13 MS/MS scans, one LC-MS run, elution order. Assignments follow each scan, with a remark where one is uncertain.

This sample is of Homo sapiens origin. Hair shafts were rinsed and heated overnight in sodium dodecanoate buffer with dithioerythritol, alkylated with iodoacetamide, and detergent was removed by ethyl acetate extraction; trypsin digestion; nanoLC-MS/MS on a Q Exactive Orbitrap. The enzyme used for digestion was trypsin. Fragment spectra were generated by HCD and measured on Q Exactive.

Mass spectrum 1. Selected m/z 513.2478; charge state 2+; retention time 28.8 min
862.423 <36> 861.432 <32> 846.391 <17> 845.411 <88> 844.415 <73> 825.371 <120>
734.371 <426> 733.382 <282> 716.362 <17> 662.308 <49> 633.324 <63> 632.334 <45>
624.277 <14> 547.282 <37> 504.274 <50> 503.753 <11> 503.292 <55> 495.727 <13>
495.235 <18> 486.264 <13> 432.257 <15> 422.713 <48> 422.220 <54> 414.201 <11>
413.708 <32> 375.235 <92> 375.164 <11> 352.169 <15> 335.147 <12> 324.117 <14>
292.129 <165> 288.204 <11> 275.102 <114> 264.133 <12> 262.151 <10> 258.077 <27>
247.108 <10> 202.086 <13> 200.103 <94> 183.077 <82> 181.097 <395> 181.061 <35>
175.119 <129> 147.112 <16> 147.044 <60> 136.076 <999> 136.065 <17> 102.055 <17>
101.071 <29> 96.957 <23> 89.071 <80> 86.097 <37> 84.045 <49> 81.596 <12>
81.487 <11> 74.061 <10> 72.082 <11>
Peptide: YQTEQ[Deamidated]SLR
Confidence: 0.95
Mods: deamidation on Q5 | Monoisotopic mass: 1024.4825 Da
What each peak is:
74.061: immonium T
84.045: immonium E-H2O
86.097: immonium L/I
101.071: immonium Q
102.055: immonium E
136.076: immonium Y
175.119: y1
264.133: a2
275.102: b2-NH3
288.204: y2
292.129: b2
375.164: b3-H2O
375.235: y3
422.713: y7-H2O++
486.264: y4-H2O
504.274: y4
633.324: y5
716.362: y6-H2O
734.371: y6
844.415: y7-H2O
845.411: y7-NH3
862.423: y7

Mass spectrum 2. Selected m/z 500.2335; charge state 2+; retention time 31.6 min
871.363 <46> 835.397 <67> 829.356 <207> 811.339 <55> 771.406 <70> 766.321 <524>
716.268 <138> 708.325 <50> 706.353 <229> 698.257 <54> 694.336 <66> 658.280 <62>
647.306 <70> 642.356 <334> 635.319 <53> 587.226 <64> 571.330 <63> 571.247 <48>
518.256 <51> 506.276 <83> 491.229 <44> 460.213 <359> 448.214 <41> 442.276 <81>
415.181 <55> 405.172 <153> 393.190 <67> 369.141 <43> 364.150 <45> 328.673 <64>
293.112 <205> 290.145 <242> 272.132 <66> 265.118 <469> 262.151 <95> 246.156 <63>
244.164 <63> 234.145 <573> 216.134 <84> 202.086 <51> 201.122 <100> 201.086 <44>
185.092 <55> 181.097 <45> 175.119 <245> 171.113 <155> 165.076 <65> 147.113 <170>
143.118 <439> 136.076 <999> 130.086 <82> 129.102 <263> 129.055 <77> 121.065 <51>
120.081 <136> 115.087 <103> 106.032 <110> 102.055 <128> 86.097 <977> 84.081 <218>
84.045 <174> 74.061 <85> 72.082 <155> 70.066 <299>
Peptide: GLLESEDSK + a sodium ion in place of a proton (+21.982 Da) (site open)
Confidence: 0.90
What each peak is:
84.045: immonium E-H2O
84.081: immonium K-NH3
86.097: immonium L/I
102.055: immonium E
129.102: y1-H2O
130.086: y1-NH3
143.118: a2
147.113: y1
171.113: b2
216.134: y2-H2O
234.145: y2
415.181: y7++
491.229: parent-H2O++
587.226: y5
698.257: y6-H2O
716.268: y6
766.321: b7
811.339: y7-H2O
829.356: y7

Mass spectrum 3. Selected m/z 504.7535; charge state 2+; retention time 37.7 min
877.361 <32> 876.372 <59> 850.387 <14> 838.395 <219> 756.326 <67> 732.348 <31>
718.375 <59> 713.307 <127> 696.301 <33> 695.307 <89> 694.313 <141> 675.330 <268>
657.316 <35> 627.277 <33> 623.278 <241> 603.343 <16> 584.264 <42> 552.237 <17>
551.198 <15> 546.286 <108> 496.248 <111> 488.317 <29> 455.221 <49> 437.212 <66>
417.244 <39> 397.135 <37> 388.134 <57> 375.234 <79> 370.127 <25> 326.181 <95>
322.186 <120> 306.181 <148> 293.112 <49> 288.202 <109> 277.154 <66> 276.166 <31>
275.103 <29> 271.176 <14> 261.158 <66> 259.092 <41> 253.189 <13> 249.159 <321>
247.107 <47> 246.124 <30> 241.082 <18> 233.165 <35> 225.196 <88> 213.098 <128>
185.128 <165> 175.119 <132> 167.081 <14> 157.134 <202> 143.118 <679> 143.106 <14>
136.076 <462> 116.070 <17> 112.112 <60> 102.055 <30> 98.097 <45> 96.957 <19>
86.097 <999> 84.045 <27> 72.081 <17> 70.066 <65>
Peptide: [Carbamidomethyl]-LYEEEIR
Confidence: 0.70
What each peak is:
84.045: immonium E-H2O
86.097: immonium L/I
102.055: immonium E
136.076: immonium Y
143.118: a1
175.119: y1
241.082: EE-H2O internal
259.092: EE internal
271.176: y2-NH3
275.103: YE-H2O internal
288.202: y2
293.112: YE internal
306.181: a2
370.127: EEE-H2O internal
388.134: EEE internal
417.244: y3
546.286: y4
551.198: YEEE internal
657.316: y5-H2O
675.330: y5
838.395: y6

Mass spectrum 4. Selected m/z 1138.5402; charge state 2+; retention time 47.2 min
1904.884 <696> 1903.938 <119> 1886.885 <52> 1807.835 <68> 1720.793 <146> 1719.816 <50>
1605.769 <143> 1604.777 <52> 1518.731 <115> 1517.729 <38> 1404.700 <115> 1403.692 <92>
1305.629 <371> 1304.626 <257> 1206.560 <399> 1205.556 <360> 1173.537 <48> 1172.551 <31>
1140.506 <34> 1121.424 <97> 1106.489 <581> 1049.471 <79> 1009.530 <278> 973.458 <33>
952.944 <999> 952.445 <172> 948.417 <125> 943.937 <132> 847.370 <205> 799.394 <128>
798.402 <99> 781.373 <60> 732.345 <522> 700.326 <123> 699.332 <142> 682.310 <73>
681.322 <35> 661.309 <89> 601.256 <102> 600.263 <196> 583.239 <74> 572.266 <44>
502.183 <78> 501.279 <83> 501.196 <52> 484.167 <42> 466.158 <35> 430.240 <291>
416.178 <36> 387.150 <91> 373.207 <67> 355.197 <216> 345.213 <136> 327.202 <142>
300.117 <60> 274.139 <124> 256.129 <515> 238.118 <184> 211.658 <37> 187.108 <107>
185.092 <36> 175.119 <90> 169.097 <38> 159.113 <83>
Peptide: VSSVPSNSN[Deamidated]VVVGTTN[Deamidated]AC[Carbamidomethyl]APSAR
Confidence: 0.75
Other contenders: VSSVPSN[Deamidated]SNVVVGTTN[Deamidated]AC[Carbamidomethyl]APSAR (prob. 0.20)
The doubt is over which residue is modified.
What each peak is for the leading candidate:
159.113: a2
169.097: b2-H2O
175.119: y1
185.092: PS internal
187.108: b2
256.129: b3-H2O
274.139: b3
345.213: a4
355.197: b4-H2O
373.207: b4
416.178: NSN[Deamidated]V internal
430.240: y4
501.196: PSNSN[Deamidated] internal
501.279: y5
600.263: PSNSN[Deamidated]V internal
661.309: y6
732.345: y7
847.370: y8
943.937: y19-NH3++
948.417: y9
952.445: y19++
1049.471: y10
1106.489: y11
1205.556: y12
1206.560: y12 M+1
1304.626: y13
1305.629: y13 M+1
1403.692: y14
1404.700: y14 M+1
1518.731: y15

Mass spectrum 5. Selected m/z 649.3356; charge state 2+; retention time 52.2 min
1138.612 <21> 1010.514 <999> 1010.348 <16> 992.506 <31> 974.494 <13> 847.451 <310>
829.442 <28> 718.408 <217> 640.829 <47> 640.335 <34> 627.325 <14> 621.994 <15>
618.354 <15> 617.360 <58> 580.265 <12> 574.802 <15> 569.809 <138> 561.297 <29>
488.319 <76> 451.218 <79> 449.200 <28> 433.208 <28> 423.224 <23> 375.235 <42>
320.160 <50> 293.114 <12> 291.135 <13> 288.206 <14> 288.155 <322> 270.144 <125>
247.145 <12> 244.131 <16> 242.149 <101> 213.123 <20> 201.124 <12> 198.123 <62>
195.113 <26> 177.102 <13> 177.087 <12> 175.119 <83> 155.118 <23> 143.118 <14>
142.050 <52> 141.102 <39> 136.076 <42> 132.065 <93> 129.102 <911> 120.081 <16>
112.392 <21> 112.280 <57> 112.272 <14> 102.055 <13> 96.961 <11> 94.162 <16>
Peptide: unassigned

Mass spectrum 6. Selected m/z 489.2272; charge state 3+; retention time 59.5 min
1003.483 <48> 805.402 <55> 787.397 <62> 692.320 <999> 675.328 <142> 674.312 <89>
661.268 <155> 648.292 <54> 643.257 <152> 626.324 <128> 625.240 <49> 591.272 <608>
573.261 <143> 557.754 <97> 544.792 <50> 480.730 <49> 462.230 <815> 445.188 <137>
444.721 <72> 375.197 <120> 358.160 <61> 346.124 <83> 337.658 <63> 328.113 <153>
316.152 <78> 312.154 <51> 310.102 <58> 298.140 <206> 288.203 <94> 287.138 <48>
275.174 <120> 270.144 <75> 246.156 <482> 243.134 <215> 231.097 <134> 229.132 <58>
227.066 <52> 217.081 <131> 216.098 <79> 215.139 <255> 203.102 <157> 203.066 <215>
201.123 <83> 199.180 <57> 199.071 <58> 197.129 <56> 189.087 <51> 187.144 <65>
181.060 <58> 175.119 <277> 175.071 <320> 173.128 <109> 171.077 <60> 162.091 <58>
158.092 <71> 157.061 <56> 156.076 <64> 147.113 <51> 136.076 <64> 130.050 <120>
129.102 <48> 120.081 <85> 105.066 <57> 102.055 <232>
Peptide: DSLEN[Deamidated]TLTESEAR
Confidence: 0.95
Mods: deamidation on N5 | Monoisotopic mass: 1464.6580 Da
What each peak is:
102.055: immonium E
158.092: y1-NH3
173.128: SL-CO internal
175.071: a2
175.119: y1
187.144: TL-CO internal
189.087: N[Deamidated]T-CO internal
197.129: TL-H2O internal
199.071: N[Deamidated]T-H2O internal
201.123: SL internal
203.066: b2
203.102: TE-CO internal
215.139: TL internal
217.081: N[Deamidated]T internal
229.132: y2-NH3
231.097: TE internal
243.134: LE internal
246.156: y2
287.138: y5-H2O++
298.140: b3-H2O
316.152: b3
328.113: EN[Deamidated]T-H2O internal
337.658: y6-H2O++
346.124: EN[Deamidated]T internal
358.160: LEN[Deamidated] internal
375.197: y3
444.721: y8-H2O++
445.188: b4
462.230: y4
573.261: y5-H2O
591.272: y5
643.257: b6-H2O
661.268: b6
674.312: y6-H2O
692.320: y6
787.397: y7-H2O
805.402: y7

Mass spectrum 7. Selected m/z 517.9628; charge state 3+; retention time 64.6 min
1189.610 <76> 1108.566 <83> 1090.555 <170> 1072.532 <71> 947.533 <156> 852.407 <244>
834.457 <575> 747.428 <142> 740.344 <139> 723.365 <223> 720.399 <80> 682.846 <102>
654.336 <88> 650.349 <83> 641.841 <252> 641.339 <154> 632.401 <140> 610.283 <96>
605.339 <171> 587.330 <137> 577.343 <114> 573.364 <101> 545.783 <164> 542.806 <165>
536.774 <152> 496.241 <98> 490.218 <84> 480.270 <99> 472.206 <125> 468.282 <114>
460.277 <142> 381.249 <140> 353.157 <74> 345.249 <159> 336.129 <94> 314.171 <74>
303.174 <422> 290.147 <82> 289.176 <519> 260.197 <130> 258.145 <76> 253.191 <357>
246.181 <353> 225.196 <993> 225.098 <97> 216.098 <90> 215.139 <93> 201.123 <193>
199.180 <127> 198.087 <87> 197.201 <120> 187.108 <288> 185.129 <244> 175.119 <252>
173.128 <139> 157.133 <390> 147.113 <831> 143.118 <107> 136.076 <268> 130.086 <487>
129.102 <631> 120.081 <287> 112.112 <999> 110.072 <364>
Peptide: [Delta:H(2)C(2)]-ILQSHISDTSVVVK
Confidence: 0.85
Mods: an acetaldehyde adduct on the N-terminus | Monoisotopic mass: 1550.8668 Da
What each peak is:
110.072: immonium H
112.112: a1
129.102: y1-H2O
130.086: y1-NH3
147.113: y1
173.128: y3++
187.108: SV internal
198.087: QS-H2O internal
201.123: IS internal
216.098: QS internal
225.098: SH internal
225.196: a2
246.181: y2
253.191: b2
303.174: b5++
345.249: y3
353.157: QSH internal
381.249: b3
468.282: b4
542.806: y10++
545.783: b10-H2O++
577.343: a5
587.330: b5-H2O
605.339: b5
632.401: y6
641.339: y12-H2O++
641.841: y12-NH3++
650.349: y12++
747.428: y7
834.457: y8
947.533: y9
1090.555: b10-H2O
1108.566: b10
1189.610: b11-H2O

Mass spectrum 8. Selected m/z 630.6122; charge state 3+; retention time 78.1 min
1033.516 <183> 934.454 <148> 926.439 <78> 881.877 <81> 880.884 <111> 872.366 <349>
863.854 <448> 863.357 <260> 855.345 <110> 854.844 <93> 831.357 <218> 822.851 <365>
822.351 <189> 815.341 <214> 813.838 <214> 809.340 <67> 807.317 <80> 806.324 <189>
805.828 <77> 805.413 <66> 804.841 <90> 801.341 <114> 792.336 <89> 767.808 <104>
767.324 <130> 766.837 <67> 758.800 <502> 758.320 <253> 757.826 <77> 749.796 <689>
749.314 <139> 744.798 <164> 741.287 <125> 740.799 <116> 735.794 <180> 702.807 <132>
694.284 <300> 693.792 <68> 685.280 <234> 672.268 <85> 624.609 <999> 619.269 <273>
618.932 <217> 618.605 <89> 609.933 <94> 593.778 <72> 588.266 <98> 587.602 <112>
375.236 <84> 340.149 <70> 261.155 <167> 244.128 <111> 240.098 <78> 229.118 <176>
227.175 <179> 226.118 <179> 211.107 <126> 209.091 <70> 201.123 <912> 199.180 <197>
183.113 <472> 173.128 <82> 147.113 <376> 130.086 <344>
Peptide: EVEQWFATQTEELNK and a calcium ion in place of two protons (+37.947 Da), position not fixed by the fragments
Confidence: 0.40
What each peak is:
130.086: y1-NH3
147.113: y1
201.123: a2
211.107: b2-H2O
229.118: b2
244.128: y2-NH3
261.155: y2
340.149: b3-H2O
624.609: parent-H2O+++
702.807: y11++
757.826: y12-H2O++
758.320: y12-NH3++
766.837: y12++
822.351: y13-H2O++
822.851: y13-NH3++
831.357: y13++
880.884: y14++

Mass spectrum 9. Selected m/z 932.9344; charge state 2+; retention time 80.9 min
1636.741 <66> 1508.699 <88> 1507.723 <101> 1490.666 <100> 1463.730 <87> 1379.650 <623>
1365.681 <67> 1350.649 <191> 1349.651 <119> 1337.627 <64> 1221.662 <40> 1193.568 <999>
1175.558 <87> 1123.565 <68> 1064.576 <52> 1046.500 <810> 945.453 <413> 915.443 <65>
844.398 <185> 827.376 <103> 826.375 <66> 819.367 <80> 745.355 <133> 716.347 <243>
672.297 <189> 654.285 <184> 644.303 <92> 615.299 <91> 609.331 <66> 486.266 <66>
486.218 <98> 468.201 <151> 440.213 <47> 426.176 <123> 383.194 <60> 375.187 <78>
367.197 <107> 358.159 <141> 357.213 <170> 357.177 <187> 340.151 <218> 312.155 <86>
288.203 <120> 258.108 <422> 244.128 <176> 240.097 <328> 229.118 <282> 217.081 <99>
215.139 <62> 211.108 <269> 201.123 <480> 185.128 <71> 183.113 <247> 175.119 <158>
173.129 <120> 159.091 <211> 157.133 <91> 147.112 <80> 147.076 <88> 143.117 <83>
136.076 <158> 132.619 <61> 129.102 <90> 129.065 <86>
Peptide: EVEQWFTTQTEELN[Ammonia-loss]K
Confidence: 0.75
What each peak is:
129.102: y1-H2O
147.112: y1
159.091: immonium W
201.123: a2
211.108: b2-H2O
229.118: b2
240.097: EQ-H2O internal
244.128: y2
258.108: EQ internal
340.151: b3-H2O
357.177: VEQ internal
357.213: y3
358.159: b3
468.201: b4-H2O
486.218: b4
615.299: y5
644.303: a5
654.285: b5-H2O
672.297: b5
716.347: y6
745.355: y12-H2O++
819.367: b6
827.376: y7-NH3
844.398: y7
945.453: y8
1046.500: y9
1175.558: y10-H2O
1193.568: y10
1379.650: y11
1507.723: y12
1636.741: y13

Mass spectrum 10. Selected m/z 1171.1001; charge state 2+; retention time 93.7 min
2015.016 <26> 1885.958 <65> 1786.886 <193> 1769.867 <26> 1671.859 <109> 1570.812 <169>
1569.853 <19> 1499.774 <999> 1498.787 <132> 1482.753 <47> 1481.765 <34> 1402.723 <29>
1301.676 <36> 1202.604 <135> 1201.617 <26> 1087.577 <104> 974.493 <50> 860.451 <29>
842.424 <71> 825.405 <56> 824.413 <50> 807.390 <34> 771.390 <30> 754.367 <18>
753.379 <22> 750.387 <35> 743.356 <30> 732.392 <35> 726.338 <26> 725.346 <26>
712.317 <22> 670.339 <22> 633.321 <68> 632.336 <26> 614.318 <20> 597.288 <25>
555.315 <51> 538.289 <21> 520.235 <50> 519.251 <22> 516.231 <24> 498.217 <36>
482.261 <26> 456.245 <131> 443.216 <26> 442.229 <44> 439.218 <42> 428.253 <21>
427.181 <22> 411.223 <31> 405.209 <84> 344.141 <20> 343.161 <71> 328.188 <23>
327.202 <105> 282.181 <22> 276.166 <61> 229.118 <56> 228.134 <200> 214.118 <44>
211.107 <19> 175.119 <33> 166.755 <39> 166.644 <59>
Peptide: LNVEVDTAPTVDLNQVLN[Deamidated]ETR
Confidence: 0.95
Mods: deamidation on N18 | Monoisotopic mass: 2340.1809 Da
What each peak is:
175.119: y1
211.107: b2-NH3
214.118: NV internal
228.134: b2
229.118: VE internal
276.166: y2
327.202: b3
328.188: VEV internal
343.161: NVE internal
405.209: y3
428.253: a4
439.218: b4-NH3
442.229: NVEV internal
443.216: VEVD internal
456.245: b4
520.235: y4
538.289: b5-NH3
555.315: b5
633.321: y5
670.339: b6
732.392: y6
750.387: y13++
753.379: b7-H2O
754.367: b7-NH3
771.390: b7
824.413: b8-H2O
825.405: b8-NH3
842.424: b8
860.451: y7
974.493: y8
1087.577: y9
1202.604: y10
1301.676: y11
1402.723: y12
1481.765: b14
1482.753: y13-NH3
1499.774: y13
1570.812: y14
1671.859: y15
1769.867: y16-NH3
1786.886: y16
1885.958: y17
2015.016: y18

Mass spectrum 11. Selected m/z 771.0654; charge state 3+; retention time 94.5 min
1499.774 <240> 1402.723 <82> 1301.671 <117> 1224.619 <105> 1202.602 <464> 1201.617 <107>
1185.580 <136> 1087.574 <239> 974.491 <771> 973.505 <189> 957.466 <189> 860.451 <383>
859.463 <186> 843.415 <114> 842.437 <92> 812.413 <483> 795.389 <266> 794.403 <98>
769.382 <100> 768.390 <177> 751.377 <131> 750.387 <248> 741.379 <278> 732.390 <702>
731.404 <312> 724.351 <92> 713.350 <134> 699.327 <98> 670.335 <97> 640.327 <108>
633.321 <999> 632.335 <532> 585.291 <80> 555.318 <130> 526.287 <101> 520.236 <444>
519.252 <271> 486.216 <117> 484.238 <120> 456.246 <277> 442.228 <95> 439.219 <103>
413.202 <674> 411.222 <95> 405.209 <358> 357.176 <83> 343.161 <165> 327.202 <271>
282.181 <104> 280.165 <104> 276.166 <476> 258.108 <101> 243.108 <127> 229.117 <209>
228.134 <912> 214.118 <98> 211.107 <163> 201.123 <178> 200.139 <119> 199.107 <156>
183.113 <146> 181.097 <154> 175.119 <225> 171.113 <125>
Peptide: LNVEVDAAPTVDLNQVLN[Deamidated]ETR
Confidence: 0.95
Mods: deamidation on N18 | Monoisotopic mass: 2310.1703 Da
What each peak is:
171.113: PT-CO internal
175.119: y1
181.097: PT-H2O internal
183.113: TV-H2O internal
199.107: PT internal
200.139: a2
201.123: TV internal
211.107: b2-NH3
214.118: NV internal
228.134: b2
229.117: VE internal
243.108: NQ internal
258.108: DAA internal
276.166: y2
327.202: b3
343.161: NVE internal
357.176: VDAA internal
405.209: y3
413.202: PTVD internal
439.219: b4-NH3
442.228: NVEV internal
456.246: b4
520.236: y4
526.287: PTVDL internal
555.318: b5
633.321: y5
640.327: PTVDLN internal
670.335: b6
724.351: b7-NH3
732.390: y6
741.379: b7
750.387: y13++
794.403: b8-H2O
795.389: b8-NH3
812.413: b8
842.437: y7-H2O
843.415: y7-NH3
860.451: y7
957.466: y8-NH3
974.491: y8
1087.574: y9
1185.580: y10-NH3
1202.602: y10
1224.619: b12
1301.671: y11
1402.723: y12
1499.774: y13

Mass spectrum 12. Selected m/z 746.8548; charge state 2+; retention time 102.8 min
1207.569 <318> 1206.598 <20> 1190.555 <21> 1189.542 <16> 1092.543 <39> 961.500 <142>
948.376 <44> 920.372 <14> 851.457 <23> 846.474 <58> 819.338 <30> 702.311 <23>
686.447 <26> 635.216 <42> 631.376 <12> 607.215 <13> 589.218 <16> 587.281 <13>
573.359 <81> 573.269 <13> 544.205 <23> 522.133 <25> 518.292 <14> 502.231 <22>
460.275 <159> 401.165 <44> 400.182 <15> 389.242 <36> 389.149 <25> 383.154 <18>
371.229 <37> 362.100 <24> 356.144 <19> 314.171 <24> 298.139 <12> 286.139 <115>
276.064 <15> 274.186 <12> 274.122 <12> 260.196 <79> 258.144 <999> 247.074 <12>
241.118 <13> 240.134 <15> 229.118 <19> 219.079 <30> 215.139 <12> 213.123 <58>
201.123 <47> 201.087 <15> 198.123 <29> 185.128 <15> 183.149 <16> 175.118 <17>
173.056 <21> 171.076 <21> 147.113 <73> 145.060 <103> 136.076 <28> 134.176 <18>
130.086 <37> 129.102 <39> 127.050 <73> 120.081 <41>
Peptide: [Acetyl]-DLNM[Oxidation]DC[Carbamidomethyl]IIAEIK
Confidence: 0.70
What each peak is:
129.102: y1-H2O
130.086: y1-NH3
147.113: y1
260.196: y2
314.171: IAE internal
371.229: y3-H2O
389.149: DC[Carbamidomethyl]I internal
389.242: y3
460.275: y4
502.231: DC[Carbamidomethyl]II internal
573.359: y5
686.447: y6
846.474: y7
961.500: y8

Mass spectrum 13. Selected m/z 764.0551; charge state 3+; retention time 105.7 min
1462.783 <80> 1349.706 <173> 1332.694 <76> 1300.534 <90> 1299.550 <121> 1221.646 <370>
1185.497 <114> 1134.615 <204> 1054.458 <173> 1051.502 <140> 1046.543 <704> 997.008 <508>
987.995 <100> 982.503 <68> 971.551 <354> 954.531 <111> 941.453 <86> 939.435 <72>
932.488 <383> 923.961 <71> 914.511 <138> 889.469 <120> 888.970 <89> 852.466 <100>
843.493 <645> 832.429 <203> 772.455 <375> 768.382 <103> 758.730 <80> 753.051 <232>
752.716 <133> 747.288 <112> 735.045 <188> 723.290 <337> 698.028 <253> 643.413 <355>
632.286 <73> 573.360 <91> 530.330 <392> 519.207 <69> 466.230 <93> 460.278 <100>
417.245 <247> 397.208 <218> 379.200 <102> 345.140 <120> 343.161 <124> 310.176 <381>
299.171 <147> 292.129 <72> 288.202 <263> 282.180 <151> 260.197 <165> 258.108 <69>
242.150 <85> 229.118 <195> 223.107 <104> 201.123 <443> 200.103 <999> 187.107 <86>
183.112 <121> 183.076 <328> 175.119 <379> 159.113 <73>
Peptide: Q[Ammonia-loss]VVSSSEQLQSYQAEIIELR
Confidence: 0.55
Other contenders: QVVSSSEQ[Ammonia-loss]LQSYQAEIIELR (prob. 0.10)
The doubt is over which residue is modified.
What each peak is for the leading candidate:
159.113: VS-CO internal
175.119: y1
183.112: a2
187.107: VS internal
200.103: QA internal
242.150: QL internal
258.108: EQ internal
282.180: a3
288.202: y2
292.129: YQ internal
310.176: b3
345.140: SEQ internal
379.200: b4-H2O
397.208: b4
417.245: y3
466.230: b5-H2O
530.330: y4
643.413: y5
772.455: y6
843.493: y7
941.453: b9
954.531: y8-NH3
971.551: y8
1051.502: b10-H2O
1134.615: y9
1221.646: y10
1349.706: y11
1462.783: y12